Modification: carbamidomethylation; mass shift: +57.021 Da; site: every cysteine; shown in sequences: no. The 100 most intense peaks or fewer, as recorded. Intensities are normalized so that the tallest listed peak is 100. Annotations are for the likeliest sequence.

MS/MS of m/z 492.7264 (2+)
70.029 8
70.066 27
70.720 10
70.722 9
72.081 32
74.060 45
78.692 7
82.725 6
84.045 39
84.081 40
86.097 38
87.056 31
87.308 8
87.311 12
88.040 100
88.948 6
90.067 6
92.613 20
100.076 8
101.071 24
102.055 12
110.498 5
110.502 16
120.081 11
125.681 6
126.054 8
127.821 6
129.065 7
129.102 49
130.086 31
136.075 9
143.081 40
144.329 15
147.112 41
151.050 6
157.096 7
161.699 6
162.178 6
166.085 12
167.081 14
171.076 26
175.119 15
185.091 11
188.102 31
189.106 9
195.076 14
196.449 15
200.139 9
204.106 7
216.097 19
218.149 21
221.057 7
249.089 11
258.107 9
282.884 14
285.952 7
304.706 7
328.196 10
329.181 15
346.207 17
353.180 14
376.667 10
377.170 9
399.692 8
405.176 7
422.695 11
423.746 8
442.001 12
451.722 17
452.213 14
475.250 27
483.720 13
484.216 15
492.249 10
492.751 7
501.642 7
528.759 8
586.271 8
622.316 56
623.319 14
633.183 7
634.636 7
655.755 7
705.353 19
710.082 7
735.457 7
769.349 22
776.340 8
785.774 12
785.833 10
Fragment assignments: 622.316 y5, 129.102 y1-H2O, 74.060 immonium T, 147.112 y1, 84.081 immonium K-NH3, 84.045 immonium E-H2O, 188.102 a2, 87.056 a1, 130.086 y1-NH3, 475.250 y4, 101.071 immonium Q, 769.349 y6, 218.149 y2, 216.097 b2, 705.353 y6-CH4SO, 346.207 y3, 329.181 y3-NH3, 484.216 precursor-NH3++, 623.319 y5 isotope, 483.720 precursor-H2O++, 102.055 immonium E, 120.081 immonium F, 328.196 y3-H2O, 376.667 y6-NH3++, 200.139 y2-H2O, 189.106 a2 isotope, 377.170 y6-NH3++ isotope, 405.176 int FEQ
Peptide: NTM[Oxidation]FEQAK (firm, 99%)
Chemical formula: C41H65N11O15S
Matched intensity: 45%
Order not shown by the fragments: N1-T2

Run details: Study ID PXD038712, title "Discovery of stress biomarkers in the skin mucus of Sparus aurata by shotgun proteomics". Sampled organism(s): Sparus aurata. The proteins had been digested by trypsin. Source instrument: Q Exactive.